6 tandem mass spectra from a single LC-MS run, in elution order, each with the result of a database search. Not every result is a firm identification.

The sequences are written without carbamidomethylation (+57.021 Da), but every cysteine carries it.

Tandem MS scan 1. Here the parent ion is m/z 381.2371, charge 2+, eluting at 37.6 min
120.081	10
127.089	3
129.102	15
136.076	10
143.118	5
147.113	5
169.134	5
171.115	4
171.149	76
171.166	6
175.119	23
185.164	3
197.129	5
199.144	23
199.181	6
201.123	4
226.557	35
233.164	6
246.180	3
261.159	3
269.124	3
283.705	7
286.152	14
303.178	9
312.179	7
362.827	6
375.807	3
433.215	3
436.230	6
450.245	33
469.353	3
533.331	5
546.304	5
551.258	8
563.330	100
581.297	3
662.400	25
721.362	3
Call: no reliable match
Neutral mass: 760.460 Da

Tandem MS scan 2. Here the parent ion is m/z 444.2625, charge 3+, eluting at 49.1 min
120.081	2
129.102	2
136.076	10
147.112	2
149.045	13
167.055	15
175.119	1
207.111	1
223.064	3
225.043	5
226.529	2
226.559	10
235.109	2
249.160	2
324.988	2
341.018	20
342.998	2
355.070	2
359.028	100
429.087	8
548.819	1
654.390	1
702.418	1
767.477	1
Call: YISSILTAHVVK, leaning
Neutral mass: 1329.766 Da
Fragment annotation:
147.112	y1
654.390	y6
767.477	y7
129.102	y1-H2O
249.160	a2
136.076	imm(Y)

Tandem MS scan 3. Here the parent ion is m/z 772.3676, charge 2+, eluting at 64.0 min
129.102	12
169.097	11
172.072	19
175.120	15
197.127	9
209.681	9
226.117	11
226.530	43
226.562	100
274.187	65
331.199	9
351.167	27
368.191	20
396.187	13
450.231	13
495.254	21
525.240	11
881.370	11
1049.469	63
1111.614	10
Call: unknown
Neutral mass: 1542.721 Da

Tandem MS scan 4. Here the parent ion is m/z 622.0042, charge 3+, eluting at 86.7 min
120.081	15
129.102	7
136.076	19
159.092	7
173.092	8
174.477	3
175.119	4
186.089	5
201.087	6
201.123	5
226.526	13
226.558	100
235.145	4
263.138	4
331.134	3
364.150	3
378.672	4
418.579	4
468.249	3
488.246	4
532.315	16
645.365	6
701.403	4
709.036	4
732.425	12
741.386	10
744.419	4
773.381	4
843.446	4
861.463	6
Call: AEYVLSTLDKVVNWAR, leaning
Neutral mass: 1862.991 Da
Fragment annotation:
175.119	y1
744.419	y6
701.403	y12++
201.087	b2
364.150	b3
173.092	a2
136.076	imm(Y)
159.092	imm(W)

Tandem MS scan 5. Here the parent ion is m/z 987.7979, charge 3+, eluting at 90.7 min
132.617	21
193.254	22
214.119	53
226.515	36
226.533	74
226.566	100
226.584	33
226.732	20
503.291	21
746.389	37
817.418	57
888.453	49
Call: VNYGQDVDALHALEGMCSLAAENAASVR, tentative
Neutral mass: 2960.372 Da
Fragment annotation:
503.291	y5
817.418	y8
888.453	y9
214.119	b2

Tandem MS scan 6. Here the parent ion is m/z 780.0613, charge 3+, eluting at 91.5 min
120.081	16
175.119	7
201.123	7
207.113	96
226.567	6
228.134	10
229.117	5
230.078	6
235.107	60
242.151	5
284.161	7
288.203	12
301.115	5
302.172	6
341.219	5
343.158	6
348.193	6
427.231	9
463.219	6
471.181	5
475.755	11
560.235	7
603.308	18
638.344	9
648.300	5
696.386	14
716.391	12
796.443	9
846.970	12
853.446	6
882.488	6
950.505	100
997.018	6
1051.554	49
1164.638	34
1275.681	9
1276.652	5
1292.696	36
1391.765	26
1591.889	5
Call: not identified
Neutral mass: 2337.162 Da
Part of the spectrum fits: SFLDNATSIVQLTPHLGEEIR, 3+, precursor 780.74. Ions: y1 175.119, b2 235.107, y2 288.203, b3 348.193, b4 463.219, y5 603.308, b6 648.300, y6 716.391, y8 950.505, y9 1051.554, y10 1164.638, y11 1292.696, y12 1391.765, y14 1591.889

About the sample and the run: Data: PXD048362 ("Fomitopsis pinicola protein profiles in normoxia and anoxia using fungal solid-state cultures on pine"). The sample originates from Fomitopsis pinicola. Digestion enzyme: trypsin. Instrument | Orbitrap Exploris 480.